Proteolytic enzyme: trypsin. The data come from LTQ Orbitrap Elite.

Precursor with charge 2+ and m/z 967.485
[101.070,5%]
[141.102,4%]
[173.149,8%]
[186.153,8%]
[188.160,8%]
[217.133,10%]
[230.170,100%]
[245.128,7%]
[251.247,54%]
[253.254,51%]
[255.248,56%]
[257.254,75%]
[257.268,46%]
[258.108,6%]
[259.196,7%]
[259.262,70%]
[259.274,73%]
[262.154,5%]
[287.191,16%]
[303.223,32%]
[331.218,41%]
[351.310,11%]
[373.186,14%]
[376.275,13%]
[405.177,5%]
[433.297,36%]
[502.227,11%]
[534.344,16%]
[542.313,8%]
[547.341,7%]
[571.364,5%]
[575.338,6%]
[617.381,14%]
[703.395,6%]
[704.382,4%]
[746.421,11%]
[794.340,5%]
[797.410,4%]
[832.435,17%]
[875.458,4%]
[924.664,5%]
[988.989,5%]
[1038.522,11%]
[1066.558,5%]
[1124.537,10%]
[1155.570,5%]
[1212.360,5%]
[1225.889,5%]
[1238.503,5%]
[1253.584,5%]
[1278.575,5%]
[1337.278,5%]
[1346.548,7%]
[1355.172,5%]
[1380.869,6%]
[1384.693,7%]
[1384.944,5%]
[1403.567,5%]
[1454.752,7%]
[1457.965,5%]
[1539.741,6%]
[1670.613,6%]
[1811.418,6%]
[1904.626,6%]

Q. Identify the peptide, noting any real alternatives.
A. [+229.1629]-TPFQEYEEM[+15.9949]TGK[+229.1629]
Probability correct: 99%

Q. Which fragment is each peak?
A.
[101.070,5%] immonium Q
[141.102,4%] none
[173.149,8%] none
[186.153,8%] none
[188.160,8%] none
[217.133,10%] none
[230.170,100%] tag ion
[245.128,7%] none
[251.247,54%] none
[253.254,51%] none
[255.248,56%] none
[257.254,75%] none
[257.268,46%] none
[258.108,6%] none
[259.196,7%] none
[259.262,70%] none
[259.274,73%] none
[262.154,5%] none
[287.191,16%] none
[303.223,32%] a1
[331.218,41%] b1
[351.310,11%] none
[373.186,14%] none
[376.275,13%] y1
[405.177,5%] none
[433.297,36%] y2
[502.227,11%] none
[534.344,16%] y3
[542.313,8%] none
[547.341,7%] a3
[571.364,5%] none
[575.338,6%] b3
[617.381,14%] y4-CH4SO
[703.395,6%] b4
[704.382,4%] none
[746.421,11%] y5-CH4SO
[794.340,5%] none
[797.410,4%] none
[832.435,17%] b5
[875.458,4%] none
[924.664,5%] none
[988.989,5%] none
[1038.522,11%] y7-CH4SO
[1066.558,5%] none
[1124.537,10%] b7
[1155.570,5%] none
[1212.360,5%] none
[1225.889,5%] none
[1238.503,5%] none
[1253.584,5%] b8
[1278.575,5%] none
[1337.278,5%] none
[1346.548,7%] none
[1355.172,5%] none
[1380.869,6%] none
[1384.693,7%] none
[1384.944,5%] none
[1403.567,5%] none
[1454.752,7%] none
[1457.965,5%] none
[1539.741,6%] y11-CH4SO
[1670.613,6%] none
[1811.418,6%] none
[1904.626,6%] none

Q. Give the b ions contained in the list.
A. b1, b3, b4, b5, b7 and b8.

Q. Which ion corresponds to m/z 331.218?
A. m/z 331.218 is due to b1, that is, the first residue (T), charge 1+.